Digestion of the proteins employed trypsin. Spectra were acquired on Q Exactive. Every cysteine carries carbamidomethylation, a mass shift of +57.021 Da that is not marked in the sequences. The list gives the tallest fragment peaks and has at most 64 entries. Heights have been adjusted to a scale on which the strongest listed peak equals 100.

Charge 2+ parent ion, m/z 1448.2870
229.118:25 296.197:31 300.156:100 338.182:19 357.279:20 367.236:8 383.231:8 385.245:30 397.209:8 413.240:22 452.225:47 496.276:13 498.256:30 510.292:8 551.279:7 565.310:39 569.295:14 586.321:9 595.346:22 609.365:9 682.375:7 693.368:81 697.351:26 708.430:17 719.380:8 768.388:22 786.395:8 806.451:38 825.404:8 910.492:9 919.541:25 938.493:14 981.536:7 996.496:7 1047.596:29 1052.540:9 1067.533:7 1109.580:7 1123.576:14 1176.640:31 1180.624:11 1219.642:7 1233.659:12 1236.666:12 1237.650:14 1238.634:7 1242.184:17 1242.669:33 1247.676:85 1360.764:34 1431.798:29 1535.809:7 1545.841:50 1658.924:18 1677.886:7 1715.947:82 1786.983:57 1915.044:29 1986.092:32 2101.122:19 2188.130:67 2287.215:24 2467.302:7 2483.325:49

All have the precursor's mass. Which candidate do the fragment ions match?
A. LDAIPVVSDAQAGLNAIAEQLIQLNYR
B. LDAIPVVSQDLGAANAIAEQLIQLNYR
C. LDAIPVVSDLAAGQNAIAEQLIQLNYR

Candidate A: LDAIPVVSDAQAGLNAIAEQLIQLNYR.

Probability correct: 0.99
Interpreted peaks: b2 229.118, internal-PVV 296.197, b3 300.156, y2 338.182, internal-PVVS 383.231, a4 385.245, internal-DAIP 397.209, b4 413.240, y3 452.225, internal-PVVSD 498.256, b5 510.292, y4 565.310, internal-PVVSDA 569.295, b6 609.365, y5 693.368, b7 708.430, y6 806.451, b9 910.492, y7 919.541, b10 981.536, y8 1047.596, b11 1109.580, y9 1176.640, b12 1180.624, b13-H2O 1219.642, y23-NH3^2+ 1233.659, b13 1237.650, b13 isotope 1238.634, y10 1247.676, y11 1360.764, y12 1431.798, b16 1535.809, y13 1545.841, y14 1658.924, y15 1715.947, y16 1786.983, y17 1915.044, y18 1986.092, y19 2101.122, y20 2188.130, y21 2287.215, y23 2483.325